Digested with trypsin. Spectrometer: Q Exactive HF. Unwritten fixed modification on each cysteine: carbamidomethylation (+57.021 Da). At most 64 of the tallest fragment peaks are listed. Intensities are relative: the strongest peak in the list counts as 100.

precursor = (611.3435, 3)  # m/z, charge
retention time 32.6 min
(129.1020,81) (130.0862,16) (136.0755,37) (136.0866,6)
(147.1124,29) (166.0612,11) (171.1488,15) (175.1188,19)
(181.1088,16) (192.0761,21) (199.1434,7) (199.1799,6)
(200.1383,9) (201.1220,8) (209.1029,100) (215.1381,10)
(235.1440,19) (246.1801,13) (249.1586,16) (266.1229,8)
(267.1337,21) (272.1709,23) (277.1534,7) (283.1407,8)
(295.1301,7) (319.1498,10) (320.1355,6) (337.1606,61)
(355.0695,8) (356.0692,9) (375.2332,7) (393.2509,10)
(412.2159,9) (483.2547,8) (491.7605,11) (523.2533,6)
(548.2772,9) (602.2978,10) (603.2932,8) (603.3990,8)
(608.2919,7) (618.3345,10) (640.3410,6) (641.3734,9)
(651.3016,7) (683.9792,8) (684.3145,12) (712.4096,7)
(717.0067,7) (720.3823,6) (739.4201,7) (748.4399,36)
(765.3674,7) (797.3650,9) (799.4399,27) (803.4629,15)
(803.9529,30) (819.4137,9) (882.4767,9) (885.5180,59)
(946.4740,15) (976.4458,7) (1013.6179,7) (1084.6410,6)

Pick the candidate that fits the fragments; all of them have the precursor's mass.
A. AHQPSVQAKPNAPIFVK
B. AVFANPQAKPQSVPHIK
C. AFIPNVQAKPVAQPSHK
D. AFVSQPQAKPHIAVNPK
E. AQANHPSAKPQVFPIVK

Choice A (AHQPSVQAKPNAPIFVK). The b and y ion matches total 11 for A, 1 for B, 1 for C, 1 for D and 2 for E.

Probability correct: 99%
Fragment ions: 129.10 (y1-H2O); 130.09 (y1-NH3); 147.11 (y1); 181.11 (a2); 200.14 (AK internal); 209.10 (b2); 246.18 (y2); 266.12 (HQ internal); 283.14 (PNA internal); 319.15 (b3-H2O); 320.14 (b3-NH3); 337.16 (b3); 393.25 (y3); 412.22 (QPSV internal); 483.25 (PSVQA internal); 602.30 (b6-H2O); 603.29 (b6-NH3); 640.34 (PNAPIF internal); 720.38 (b14²⁺); 739.42 (y14-H2O²⁺); 748.44 (y14²⁺); 803.46 (y15-H2O²⁺); 803.95 (y15-NH3²⁺); 819.41 (b8); 885.52 (y8); 1013.62 (y9); 1084.64 (y10)
Apparently also in the isolation window: IYM(+15.99)SAQQIPR [z=2] - 175.12 (y1); 272.17 (y2); 277.15 (b2); 641.37 (y5); 712.41 (y6); 799.44 (y7); 946.47 (y8)